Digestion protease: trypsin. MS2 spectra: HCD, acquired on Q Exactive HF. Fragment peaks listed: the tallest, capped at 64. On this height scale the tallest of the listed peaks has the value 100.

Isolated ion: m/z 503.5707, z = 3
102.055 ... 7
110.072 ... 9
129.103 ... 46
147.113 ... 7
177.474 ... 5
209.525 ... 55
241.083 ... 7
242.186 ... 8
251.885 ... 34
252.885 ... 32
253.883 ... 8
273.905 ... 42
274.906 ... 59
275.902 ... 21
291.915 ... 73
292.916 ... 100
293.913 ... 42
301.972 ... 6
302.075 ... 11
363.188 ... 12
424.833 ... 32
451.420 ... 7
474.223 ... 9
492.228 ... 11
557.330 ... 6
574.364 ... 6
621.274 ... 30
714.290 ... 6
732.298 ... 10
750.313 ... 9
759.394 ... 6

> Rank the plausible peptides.
LKLSDSDEEESEK
Est. probability: 0.99

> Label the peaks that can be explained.
102.055 E immonium, 129.103 y1-H2O+, 147.113 y1+, 242.186 b2+, 363.188 y3+, 474.223 y4-H2O+, 492.228 y4+, 557.330 b5+, 621.274 y5+, 732.298 y6-H2O+, 750.313 y6+, 759.394 b7+

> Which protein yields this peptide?
DEAD-box ATP-dependent RNA helicase 7 (RH7, Q39189), residues 37 to 49; number of other genes with the same peptide: 2.